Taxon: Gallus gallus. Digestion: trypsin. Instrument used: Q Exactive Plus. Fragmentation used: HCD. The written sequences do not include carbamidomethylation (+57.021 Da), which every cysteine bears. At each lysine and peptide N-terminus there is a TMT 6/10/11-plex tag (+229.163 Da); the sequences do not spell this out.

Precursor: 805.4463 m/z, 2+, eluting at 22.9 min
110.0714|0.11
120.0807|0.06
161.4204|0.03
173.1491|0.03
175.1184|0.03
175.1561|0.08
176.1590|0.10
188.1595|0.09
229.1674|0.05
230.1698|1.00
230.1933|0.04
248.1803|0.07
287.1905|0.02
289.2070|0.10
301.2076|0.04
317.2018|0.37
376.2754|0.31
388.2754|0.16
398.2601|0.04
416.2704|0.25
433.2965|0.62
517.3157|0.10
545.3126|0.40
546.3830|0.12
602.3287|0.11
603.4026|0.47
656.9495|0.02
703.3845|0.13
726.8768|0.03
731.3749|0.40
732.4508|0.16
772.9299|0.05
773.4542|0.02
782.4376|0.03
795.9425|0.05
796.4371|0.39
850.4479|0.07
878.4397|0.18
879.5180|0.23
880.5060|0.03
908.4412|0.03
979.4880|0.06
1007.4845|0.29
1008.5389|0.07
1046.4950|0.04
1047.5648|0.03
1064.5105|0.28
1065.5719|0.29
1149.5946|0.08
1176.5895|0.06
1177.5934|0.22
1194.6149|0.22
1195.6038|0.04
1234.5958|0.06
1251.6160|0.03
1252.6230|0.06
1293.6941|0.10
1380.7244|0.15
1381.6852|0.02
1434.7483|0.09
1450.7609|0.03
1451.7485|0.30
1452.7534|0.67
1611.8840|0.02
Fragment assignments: 376.2754 y(1); 433.2965 y(2); 546.3830 y(3); 603.4026 y(4); 732.4508 y(5); 879.5180 y(6); 1008.5389 y(7); 1065.5719 y(8); 1194.6149 y(9); 1293.6941 y(10); 317.2018 b(1); 416.2704 b(2); 545.3126 b(3); 602.3287 b(4); 731.3749 b(5); 878.4397 b(6); 1007.4845 b(7); 1064.5105 b(8); 1177.5934 b(9); 1234.5958 b(10); 1047.5648 y(8)-18; 1176.5895 y(9)-18; 398.2601 b(2)-18; 1046.4950 b(8)-18; 289.2070 a(1); 388.2754 a(2); 517.3157 a(3); 703.3845 a(5); 850.4479 a(6); 979.4880 a(7); 1149.5946 a(9); 796.4371 precursor-18^2+; 120.0807 immonium F; 230.1698 whole tag
Proposed peptide: SVEGEFEGIGK (confidence 0.99)
PTMs: only the fixed ones
Cleavages seen: 10 of 10
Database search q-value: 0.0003
Organism: Gallus gallus
Stretches of unproven order: none